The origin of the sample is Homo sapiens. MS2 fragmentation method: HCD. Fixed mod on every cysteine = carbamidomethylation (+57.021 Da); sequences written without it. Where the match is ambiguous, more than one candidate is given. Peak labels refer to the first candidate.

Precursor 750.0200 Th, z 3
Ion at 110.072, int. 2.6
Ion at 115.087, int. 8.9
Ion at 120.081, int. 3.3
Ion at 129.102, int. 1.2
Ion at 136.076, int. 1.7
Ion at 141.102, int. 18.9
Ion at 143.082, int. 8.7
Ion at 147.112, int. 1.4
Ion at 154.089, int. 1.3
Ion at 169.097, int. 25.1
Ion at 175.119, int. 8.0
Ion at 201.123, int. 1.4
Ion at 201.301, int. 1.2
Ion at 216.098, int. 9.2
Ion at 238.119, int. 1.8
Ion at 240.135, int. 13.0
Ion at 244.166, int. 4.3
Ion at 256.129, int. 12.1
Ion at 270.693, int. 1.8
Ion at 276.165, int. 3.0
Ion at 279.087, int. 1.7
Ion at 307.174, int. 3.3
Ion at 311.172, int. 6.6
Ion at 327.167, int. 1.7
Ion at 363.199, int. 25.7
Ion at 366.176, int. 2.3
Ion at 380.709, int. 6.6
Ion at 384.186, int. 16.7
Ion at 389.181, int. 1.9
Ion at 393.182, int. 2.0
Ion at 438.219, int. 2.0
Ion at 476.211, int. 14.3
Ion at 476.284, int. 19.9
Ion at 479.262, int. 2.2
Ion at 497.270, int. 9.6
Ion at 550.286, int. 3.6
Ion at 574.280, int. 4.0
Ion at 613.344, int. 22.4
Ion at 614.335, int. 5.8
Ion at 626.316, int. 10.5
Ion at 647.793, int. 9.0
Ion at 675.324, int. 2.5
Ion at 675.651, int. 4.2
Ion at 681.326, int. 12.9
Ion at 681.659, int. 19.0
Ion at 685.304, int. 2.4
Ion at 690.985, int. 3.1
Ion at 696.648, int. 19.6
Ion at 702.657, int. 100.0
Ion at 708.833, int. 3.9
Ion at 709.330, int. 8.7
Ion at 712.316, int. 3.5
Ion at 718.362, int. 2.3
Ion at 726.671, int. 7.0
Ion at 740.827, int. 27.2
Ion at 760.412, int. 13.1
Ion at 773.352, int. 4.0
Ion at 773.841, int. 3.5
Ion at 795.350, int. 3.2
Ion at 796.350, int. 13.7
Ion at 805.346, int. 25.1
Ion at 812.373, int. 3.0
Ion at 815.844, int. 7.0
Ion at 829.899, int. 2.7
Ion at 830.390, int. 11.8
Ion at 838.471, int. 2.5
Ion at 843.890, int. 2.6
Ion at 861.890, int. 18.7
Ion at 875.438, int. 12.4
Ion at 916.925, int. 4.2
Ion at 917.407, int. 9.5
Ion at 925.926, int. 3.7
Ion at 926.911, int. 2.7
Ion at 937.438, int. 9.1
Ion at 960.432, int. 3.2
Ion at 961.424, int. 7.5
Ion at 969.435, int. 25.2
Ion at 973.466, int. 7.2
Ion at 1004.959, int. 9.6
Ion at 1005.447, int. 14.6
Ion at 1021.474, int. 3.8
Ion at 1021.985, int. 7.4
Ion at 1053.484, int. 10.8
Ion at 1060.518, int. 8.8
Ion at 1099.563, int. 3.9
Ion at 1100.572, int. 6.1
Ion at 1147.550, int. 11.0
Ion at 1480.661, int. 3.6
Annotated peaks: 702.657 is y19(3+), 740.827 is y13(2+), 363.199 is y3, 969.435 is y17(2+), 169.097 is AP internal, 805.346 is y14(2+), 613.344 is y5, 476.284 is y4, 141.102 is AP-CO internal, 861.890 is y15(2+), 384.186 is PASQ internal, 796.350 is y14-H2O(2+), 760.412 is y6, 240.135 is b3, 875.438 is y7, 256.129 is PAS internal, 1147.550 is y10, 1053.484 is y19(2+), 626.316 is PASQLE internal, 1004.959 is y18(2+), 497.270 is PASQL internal, 917.407 is y16-NH3(2+), 216.098 is SQ internal, 937.438 is b10-NH3, 647.793 is y11(2+), 115.087 is a2, 1060.518 is y9, 143.082 is b2, 175.119 is y1, 311.172 is b4, 380.709 is y6(2+), 916.925 is y16-H2O(2+), 574.280 is y10(2+), 773.352 is y14-CH4SO(2+), 708.833 is y13-CH4SO(2+), 925.926 is y16(2+), 1480.661 is y13, 712.316 is y12(2+), 307.174 is y5(2+), 120.081 is F immonium, 960.432 is y17-H2O(2+), 276.165 is y2, 110.072 is H immonium, 438.219 is y7(2+), 238.119 is PAS-H2O internal, 327.167 is APAS internal, 201.123 is LS internal
Sequence: AAPASQLEGEM[Oxidation]SGQDFHLSTR
Confidence: secure, 99%
Elemental formula: C93H146N28O35S
Monoisotopic mass: 2247.0226 Da
Matched intensity: 73%
Bond coverage: 18 of 20
Protein match: Probable tubulin polyglutamylase TTLL2 (TTLL2, Q9BWV7)
Order taken from the database: G13-Q14